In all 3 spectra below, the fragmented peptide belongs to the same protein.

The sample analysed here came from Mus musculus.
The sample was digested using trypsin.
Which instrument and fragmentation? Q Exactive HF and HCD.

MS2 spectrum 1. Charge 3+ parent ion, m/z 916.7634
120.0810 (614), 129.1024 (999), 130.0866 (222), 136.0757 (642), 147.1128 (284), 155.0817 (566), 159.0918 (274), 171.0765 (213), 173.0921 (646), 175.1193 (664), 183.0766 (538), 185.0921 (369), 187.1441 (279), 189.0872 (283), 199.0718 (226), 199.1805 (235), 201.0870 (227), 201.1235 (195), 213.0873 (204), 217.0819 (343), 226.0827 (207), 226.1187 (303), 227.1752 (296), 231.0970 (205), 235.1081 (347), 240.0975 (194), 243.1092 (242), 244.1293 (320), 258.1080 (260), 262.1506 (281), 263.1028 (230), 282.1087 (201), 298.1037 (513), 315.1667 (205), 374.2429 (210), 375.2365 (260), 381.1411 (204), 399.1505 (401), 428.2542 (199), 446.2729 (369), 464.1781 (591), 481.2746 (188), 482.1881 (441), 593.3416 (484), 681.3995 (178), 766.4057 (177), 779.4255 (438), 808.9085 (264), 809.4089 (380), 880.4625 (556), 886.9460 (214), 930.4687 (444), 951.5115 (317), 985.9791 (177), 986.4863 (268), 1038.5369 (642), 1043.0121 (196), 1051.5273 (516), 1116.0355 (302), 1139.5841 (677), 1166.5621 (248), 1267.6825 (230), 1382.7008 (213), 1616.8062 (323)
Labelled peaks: 175.1193 -> y1+ +R; 262.1506 -> y2+ +S; 375.2365 -> y3+ +L; 446.2729 -> y4+ +A; 593.3416 -> y5+ +F; 779.4255 -> y6+ +W; 880.4625 -> y7+ +T; 951.5115 -> y8+ +A; 1038.5369 -> y9+ +S; 1139.5841 -> y10+ +T; 1267.6825 -> y11+ +K; 1382.7008 -> y12+ +D; 1616.8062 -> y14+ +SF; 808.9085 -> y14++; 886.9460 -> y16++ +GV; 930.4687 -> y17++ +S; 1051.5273 -> y19++ +NQ; 1116.0355 -> y20++ +E; 1166.5621 -> y21++ +T; 201.0870 -> b2+ +EA; 985.9791 -> y18-NH3++; 1043.0121 -> y19-NH3++; 183.0766 -> b2-H2O+; 298.1037 -> b3-H2O+; 399.1505 -> b4-H2O+; 173.0921 -> a2+; 171.0765 -> int. TS-H2O; 189.0872 -> int. TS; 199.0718 -> int. DT-H2O; 201.1235 -> int. LS; 213.0873 -> int. TE-H2O; 217.0819 -> int. DT; 231.0970 -> int. TE; 235.1081 -> int. SF; 243.1092 -> int. NQ; 244.1293 -> int. DK; 263.1028 -> int. FD; 120.0810 -> imm(F); 159.0918 -> imm(W); 809.4089 -> y14++ isotope; 986.4863 -> y18-NH3++ isotope
Putative IDs:
#1 EADTTENQSGVSFDKTSATWFALSR (prob. 99%)

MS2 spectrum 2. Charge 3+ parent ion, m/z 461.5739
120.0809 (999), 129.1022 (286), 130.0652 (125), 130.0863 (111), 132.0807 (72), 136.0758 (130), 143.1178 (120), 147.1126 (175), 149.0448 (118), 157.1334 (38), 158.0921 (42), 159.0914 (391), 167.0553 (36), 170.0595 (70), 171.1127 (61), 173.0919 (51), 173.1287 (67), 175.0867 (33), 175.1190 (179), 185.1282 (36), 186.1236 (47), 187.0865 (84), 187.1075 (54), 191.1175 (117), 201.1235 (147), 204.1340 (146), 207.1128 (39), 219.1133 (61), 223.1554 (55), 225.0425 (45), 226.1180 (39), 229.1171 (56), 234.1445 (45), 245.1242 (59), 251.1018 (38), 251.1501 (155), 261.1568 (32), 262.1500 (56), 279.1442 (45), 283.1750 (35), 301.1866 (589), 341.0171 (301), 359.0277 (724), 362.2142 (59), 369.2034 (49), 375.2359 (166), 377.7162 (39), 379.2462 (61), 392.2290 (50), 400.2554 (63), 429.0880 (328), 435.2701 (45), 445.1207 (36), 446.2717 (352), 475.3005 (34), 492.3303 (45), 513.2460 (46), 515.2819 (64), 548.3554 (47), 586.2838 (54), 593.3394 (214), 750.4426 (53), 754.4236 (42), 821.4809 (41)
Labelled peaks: 175.1190 -> y1+ +R; 262.1500 -> y2+ +S; 375.2359 -> y3+ +L; 446.2717 -> y4+ +A; 593.3394 -> y5+ +F; 173.0919 -> b3++ +DKT; 158.0921 -> y1-NH3+; 245.1242 -> y2-NH3+; 226.1180 -> b2-H2O+; 586.2838 -> b6-H2O+; 120.0809 -> imm(F); 159.0914 -> imm(W)
Putative IDs:
#1 DKTSATWFALSR (prob. 99%)

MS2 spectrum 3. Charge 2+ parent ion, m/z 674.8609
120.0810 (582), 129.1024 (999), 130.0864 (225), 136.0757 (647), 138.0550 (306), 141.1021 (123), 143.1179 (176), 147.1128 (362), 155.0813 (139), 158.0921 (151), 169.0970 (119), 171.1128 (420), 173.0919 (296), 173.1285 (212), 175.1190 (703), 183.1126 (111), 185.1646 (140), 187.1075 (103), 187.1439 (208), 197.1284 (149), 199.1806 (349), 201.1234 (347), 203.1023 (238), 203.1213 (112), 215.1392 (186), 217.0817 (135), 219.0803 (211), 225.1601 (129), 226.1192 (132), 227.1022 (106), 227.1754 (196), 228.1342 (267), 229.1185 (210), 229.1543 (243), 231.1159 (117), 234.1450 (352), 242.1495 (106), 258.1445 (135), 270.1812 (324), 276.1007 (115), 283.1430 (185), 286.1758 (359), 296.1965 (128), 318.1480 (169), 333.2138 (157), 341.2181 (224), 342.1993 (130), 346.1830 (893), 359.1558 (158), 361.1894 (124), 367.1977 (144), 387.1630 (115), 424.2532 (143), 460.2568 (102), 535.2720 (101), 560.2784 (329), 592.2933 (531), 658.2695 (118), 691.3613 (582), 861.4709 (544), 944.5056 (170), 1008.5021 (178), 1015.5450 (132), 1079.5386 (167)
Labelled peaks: 147.1128 -> y1+ +K; 234.1450 -> y2+ +S; 333.2138 -> y3+ +V; 535.2720 -> y5+ +SD; 592.2933 -> y6+ +G; 691.3613 -> y7+ +V; 346.1830 -> y7++; 861.4709 -> y9+ +GI; 1008.5021 -> y10+ +M[+15.9949]; 1079.5386 -> y11+ +A; 171.1128 -> b2+ +IG; 270.1812 -> b3+ +V; 341.2181 -> b4+ +A; 129.1024 -> y1-H2O+; 130.0864 -> y1-NH3+; 944.5056 -> y10-CH4SO+; 1015.5450 -> y11-CH4SO+; 424.2532 -> b5-CH4SO+; 143.1179 -> a2+; 228.1342 -> int. GVA; 276.1007 -> int. AM[+15.9949]G; 318.1480 -> int. VAM[+15.9949]; 359.1558 -> int. VGSD
Putative IDs:
#1 IGVAM[+15.9949]GIVGSDVSK (prob. 99%)

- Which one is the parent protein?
  Sodium/potassium-transporting ATPase subunit alpha-1 (Atp1a1, Q8VDN2).

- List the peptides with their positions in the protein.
  EADTTENQSGVSFDKTSATWFALSR (399-423), DKTSATWFALSR (412-423), IGVAMGIVGSDVSK (730-743).

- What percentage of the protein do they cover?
  The peptides cover 39 of the 1023 residues, i.e. 4%.